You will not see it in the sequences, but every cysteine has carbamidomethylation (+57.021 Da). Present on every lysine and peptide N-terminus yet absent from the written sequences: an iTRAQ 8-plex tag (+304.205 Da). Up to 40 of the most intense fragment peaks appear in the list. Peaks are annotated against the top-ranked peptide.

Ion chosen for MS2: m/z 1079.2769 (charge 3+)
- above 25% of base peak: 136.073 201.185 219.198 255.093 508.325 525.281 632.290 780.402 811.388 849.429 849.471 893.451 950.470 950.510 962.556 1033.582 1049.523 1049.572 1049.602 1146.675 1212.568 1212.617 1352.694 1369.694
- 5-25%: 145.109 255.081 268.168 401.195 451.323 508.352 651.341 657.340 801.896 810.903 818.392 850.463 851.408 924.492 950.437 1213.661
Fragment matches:
m/z 451.323: y1 +K
m/z 508.352: y2 +G
m/z 849.471: y5 +PED
m/z 962.556: y6 +L
m/z 1033.582: y7 +A
m/z 1146.675: y8 +L
m/z 651.341: b3 +NTM
m/z 780.402: b4 +E
m/z 950.510: b6 +IG
m/z 1049.572: b7 +V
m/z 1212.617: b8 +Y
m/z 1352.694: b10-H2O
m/z 136.073: imm(Y)
Interpretation: NTMEIGVYTGYSLLATALALPEDGK (90%)
Modifications: only the fixed ones; Theoretical neutral mass: 3234.7307 Da; Precursor error: +24.1 ppm; Matched intensity: 39%; Bond coverage: 11 of 24; Species: Arachis hypogaea; Stretches of unproven order: N1-M3, I5-G6, T9-A17, P21-D23

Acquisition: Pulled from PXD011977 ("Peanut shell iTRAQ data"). Taxonomy: Arachis hypogaea. Sample conditions: run type: fraction series; material: shell; extract: high-pH reversed-phase peptide fraction; itraq channels: mixed treatment conditions. Enzyme used for proteolysis: trypsin. Mass spectrometer: TripleTOF 5600.